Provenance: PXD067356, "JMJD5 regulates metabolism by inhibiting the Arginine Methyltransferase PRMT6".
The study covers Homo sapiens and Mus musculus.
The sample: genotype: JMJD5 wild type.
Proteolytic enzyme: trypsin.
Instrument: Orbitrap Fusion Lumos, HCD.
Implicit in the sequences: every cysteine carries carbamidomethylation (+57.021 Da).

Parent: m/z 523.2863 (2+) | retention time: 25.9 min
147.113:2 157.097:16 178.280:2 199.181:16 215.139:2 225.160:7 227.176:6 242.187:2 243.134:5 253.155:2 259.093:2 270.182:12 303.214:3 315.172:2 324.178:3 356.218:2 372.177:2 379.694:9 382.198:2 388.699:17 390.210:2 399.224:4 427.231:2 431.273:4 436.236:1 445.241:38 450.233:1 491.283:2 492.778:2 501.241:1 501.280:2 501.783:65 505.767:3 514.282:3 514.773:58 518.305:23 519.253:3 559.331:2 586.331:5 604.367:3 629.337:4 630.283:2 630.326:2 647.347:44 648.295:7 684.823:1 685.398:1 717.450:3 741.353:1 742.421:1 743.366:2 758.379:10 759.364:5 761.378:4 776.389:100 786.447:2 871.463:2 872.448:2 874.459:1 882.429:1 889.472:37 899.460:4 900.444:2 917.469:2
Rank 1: (carb)-LIEESQRK - fair
Neutral mass: 1044.558 Da
Peak labels: y1 (147.113); b1 (157.097); internal IE-CO (215.139); a2 (242.187); internal IE (243.134); internal EE (259.093); b2 (270.182); y2 (303.214); y5-H2O 2+ (315.172); y5 2+ (324.178); internal IEE (372.177); y6-H2O 2+ (379.694); y6 2+ (388.699); b3 (399.224); y3 (431.273); y7-H2O 2+ (436.236); y7 2+ (445.241); b7 2+ (450.233); internal ESQR (501.241); y4-NH3 (501.280); p-H2O 2+ (514.282); p-NH3 2+ (514.773); y4 (518.305); y5-H2O (629.337); y5-NH3 (630.326); y5 (647.347); y6-H2O (758.379); y6-NH3 (759.364); y6 (776.389); y7-H2O (871.463); y7-NH3 (872.448); b7-NH3 (882.429); y7 (889.472); b7 (899.460)